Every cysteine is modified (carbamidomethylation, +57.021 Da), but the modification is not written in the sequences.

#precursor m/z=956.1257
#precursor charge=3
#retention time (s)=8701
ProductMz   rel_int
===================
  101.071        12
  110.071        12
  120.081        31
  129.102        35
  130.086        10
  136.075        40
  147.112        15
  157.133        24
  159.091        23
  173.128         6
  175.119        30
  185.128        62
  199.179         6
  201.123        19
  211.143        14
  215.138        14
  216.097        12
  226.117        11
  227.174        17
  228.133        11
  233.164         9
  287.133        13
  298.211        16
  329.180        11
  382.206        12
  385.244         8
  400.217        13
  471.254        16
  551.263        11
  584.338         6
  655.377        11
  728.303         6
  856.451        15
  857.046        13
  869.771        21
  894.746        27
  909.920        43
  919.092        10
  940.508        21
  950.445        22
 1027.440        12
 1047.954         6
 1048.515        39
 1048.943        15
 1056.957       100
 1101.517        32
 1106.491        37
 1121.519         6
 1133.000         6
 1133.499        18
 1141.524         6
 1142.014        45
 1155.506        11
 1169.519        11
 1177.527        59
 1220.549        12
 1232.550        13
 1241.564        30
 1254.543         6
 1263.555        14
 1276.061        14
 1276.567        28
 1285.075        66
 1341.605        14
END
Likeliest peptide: LAISQAAVPFIYGNYGDQNAMASGITR, carrying a potassium ion in place of a proton (+37.956 Da) at an undetermined site
Conf.: very weak
Other contenders: LAISQAAVPFIYGNYGDQNAMASGLTR + a potassium ion in place of a proton (+37.956 Da) (site open) - very weak
Leucine and isoleucine cannot be told apart here.
Neutral mass: 2865.355 Da
Ions assigned (top candidate): 1056.957 y19 2+, 1285.075 y24 2+, 185.128 b2, 1177.527 y22 2+, 1142.014 y21 2+, 136.075 immonium Y, 1048.515 y10, 1106.491 y20 2+, 120.081 immonium F, 1241.564 y23 2+, 175.119 y1, 1276.567 y24-NH3 2+, 894.746 y25 3+, 157.133 a2, 950.445 parent-NH3 3+, 201.123 int(IS), 1133.499 y21-NH3 2+, 298.211 b3, 1276.061 y24-H2O 2+, 1341.605 y25 2+, 215.138 int(IT), 400.217 int(AISQ), 287.133 int(SQA), 1232.550 y23-H2O 2+, 216.097 int(SQ), 101.071 immonium Q, 329.180 int(ISQ), 655.377 b7, 385.244 b4, 173.128 int(IS-CO), 584.338 b6, 1133.000 y21-H2O 2+, 1047.954 y19-H2O 2+

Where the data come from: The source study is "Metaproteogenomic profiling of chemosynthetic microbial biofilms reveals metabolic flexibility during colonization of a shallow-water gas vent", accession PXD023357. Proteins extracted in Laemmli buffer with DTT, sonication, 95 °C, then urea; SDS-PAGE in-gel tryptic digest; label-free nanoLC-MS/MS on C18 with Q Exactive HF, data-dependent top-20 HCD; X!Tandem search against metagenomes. Recorded for this sample: organism: microbial mat metagenome (Epsilon- and Gammaproteobacteria); material: filamentous microbial biofilm; setting: shallow-water marine gas vent, about 3 m depth; extract: total protein, Laemmli buffer and urea, in-gel trypsin digest; method: label-free nanoLC-MS/MS, C18, Q Exactive HF, data-dependent acquisition. enzyme=trypsin.